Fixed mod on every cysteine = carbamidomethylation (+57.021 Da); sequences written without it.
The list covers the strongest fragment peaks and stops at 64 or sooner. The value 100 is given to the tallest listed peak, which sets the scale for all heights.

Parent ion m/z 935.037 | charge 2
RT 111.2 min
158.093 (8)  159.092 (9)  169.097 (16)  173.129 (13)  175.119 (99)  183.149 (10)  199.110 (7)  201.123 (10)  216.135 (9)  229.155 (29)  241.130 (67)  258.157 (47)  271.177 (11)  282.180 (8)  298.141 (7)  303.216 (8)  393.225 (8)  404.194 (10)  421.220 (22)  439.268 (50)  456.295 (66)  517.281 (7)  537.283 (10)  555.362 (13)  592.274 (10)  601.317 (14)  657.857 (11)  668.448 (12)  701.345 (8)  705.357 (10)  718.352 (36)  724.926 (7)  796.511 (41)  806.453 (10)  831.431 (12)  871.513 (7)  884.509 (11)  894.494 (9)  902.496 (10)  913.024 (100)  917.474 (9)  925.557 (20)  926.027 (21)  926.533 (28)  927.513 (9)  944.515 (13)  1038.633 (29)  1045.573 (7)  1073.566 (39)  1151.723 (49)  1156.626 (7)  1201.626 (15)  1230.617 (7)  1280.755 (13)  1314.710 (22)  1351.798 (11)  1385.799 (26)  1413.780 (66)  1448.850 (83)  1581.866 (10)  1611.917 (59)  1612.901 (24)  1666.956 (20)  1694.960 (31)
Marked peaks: 158.09 -> y1-NH3 | 169.10 -> PA internal | 175.12 -> y1 | 241.13 -> b2-NH3 | 258.16 -> b2 | 271.18 -> y2-NH3 | 282.18 -> PAI internal | 298.14 -> PAE internal | 393.23 -> a3 | 404.19 -> b3-NH3 | 421.22 -> b3 | 439.27 -> y4-NH3 | 456.30 -> y4 | 537.28 -> b9²⁺ | 555.36 -> y5 | 601.32 -> b10²⁺ | 657.86 -> b11²⁺ | 668.45 -> y6 | 718.35 -> b6 | 724.93 -> y13²⁺ | 796.51 -> y7 | 806.45 -> y14²⁺ | 831.43 -> b7 | 884.51 -> y15²⁺ | 925.56 -> y8 | 926.03 -> precursor-H2O²⁺ | 926.53 -> precursor-H2O²⁺+i | 944.52 -> b8 | 1038.63 -> y9 | 1045.57 -> a9 | 1073.57 -> b9 | 1151.72 -> y10 | 1201.63 -> b10 | 1280.76 -> y11 | 1314.71 -> b11 | 1351.80 -> y12 | 1413.78 -> b12 | 1448.85 -> y13 | 1581.87 -> b14 | 1611.92 -> y14 | 1666.96 -> a15 | 1694.96 -> b15
Leading candidate: TRYPAELLEQLVPAIR
Match confidence: secure, 99%
Competing matches: -
PTMs: none; Formula: C85H141N23O24; Monoisotopic mass: 1868.0520 Da; Share of listed intensity explained: 77%

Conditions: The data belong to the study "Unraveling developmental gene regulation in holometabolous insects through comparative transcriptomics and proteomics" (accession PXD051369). Taxonomy: Bombyx mori. Conditions of this sample: material: whole animal; time: pupa, day 3 post-pupation; stage: pupa. Digest: trypsin. Fragment spectra were generated by HCD and measured on Orbitrap Exploris 480.